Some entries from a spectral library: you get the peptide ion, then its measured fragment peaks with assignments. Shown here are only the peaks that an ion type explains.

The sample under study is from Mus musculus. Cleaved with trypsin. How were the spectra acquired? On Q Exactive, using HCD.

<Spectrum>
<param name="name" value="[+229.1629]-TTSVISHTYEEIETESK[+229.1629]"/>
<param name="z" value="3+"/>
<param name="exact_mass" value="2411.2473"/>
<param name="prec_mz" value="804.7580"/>
<peak_list>
<pt mz="935.52" intensity="9" label="y6"/>
<pt mz="822.44" intensity="21" label="y5"/>
<pt mz="818.48" intensity="39" label="b6"/>
<pt mz="800.47" intensity="20" label="b6-H2O"/>
<pt mz="739.37" intensity="14" label="b11++"/>
<pt mz="731.45" intensity="44" label="b5"/>
<pt mz="730.87" intensity="12" label="b11-H2O++ M+1"/>
<pt mz="730.37" intensity="11" label="b11-H2O++"/>
<pt mz="693.40" intensity="30" label="y4"/>
<pt mz="675.35" intensity="9" label="b10++ M+1"/>
<pt mz="674.85" intensity="9" label="b10++"/>
<pt mz="665.84" intensity="15" label="b10-H2O++"/>
<pt mz="618.37" intensity="45" label="b4"/>
<pt mz="592.35" intensity="16" label="y3"/>
<pt mz="590.37" intensity="11" label="a4"/>
<pt mz="528.80" intensity="27" label="b8++"/>
<pt mz="519.79" intensity="30" label="b8-H2O++"/>
<pt mz="519.30" intensity="26" label="b3"/>
<pt mz="478.27" intensity="9" label="b7++"/>
<pt mz="469.27" intensity="16" label="b7-H2O++"/>
<pt mz="463.31" intensity="45" label="y2"/>
<pt mz="376.28" intensity="55" label="y1"/>
<pt mz="331.22" intensity="9" label="b1"/>
<pt mz="239.11" intensity="12" label="internal HT"/>
<pt mz="230.17" intensity="100" label="whole tag"/>
<pt mz="225.10" intensity="12" label="internal SH"/>
<pt mz="197.10" intensity="9" label="internal SH-CO"/>
<pt mz="136.08" intensity="14" label="immonium Y"/>
<pt mz="110.07" intensity="77" label="immonium H"/>
</peak_list>
</Spectrum>
Confidence in the match: 99%

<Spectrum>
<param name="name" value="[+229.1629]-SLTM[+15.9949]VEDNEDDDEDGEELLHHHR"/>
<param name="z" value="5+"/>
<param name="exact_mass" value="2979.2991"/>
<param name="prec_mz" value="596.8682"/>
<peak_list>
<pt mz="906.48" intensity="32" label="b6"/>
<pt mz="699.38" intensity="16" label="y5"/>
<pt mz="678.37" intensity="51" label="b4"/>
<pt mz="586.30" intensity="42" label="y4"/>
<pt mz="564.29" intensity="18" label="y9++"/>
<pt mz="531.34" intensity="30" label="b3"/>
<pt mz="513.32" intensity="74" label="b3-H2O"/>
<pt mz="449.24" intensity="43" label="y3"/>
<pt mz="430.29" intensity="29" label="b2"/>
<pt mz="317.20" intensity="23" label="b1"/>
<pt mz="312.18" intensity="31" label="y2"/>
<pt mz="230.17" intensity="38" label="whole tag"/>
<pt mz="229.12" intensity="20" label="internal VE"/>
<pt mz="187.07" intensity="14" label="internal GE"/>
<pt mz="175.12" intensity="100" label="y1"/>
<pt mz="110.07" intensity="42" label="immonium H"/>
<pt mz="102.06" intensity="53" label="immonium E"/>
</peak_list>
</Spectrum>
Confidence in the match: 99%

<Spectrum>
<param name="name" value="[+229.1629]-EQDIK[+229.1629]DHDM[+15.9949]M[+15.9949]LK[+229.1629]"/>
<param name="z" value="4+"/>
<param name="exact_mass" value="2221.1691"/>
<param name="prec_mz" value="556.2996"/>
<peak_list>
<pt mz="720.38" intensity="12" label="b8++"/>
<pt mz="662.87" intensity="8" label="b7++"/>
<pt mz="602.30" intensity="66" label="b3"/>
<pt mz="594.34" intensity="100" label="b6++"/>
<pt mz="572.40" intensity="35" label="y3-CH4SO"/>
<pt mz="536.83" intensity="27" label="b5++"/>
<pt mz="489.36" intensity="44" label="y2"/>
<pt mz="487.27" intensity="11" label="b2"/>
<pt mz="480.59" intensity="50" label="b8+++"/>
<pt mz="473.29" intensity="10" label="internal K[+229.1629]D"/>
<pt mz="376.28" intensity="81" label="y1"/>
<pt mz="359.21" intensity="25" label="b1"/>
<pt mz="253.09" intensity="17" label="internal DH"/>
<pt mz="230.17" intensity="96" label="whole tag"/>
<pt mz="110.07" intensity="67" label="immonium H"/>
</peak_list>
</Spectrum>
Confidence in the match: 99%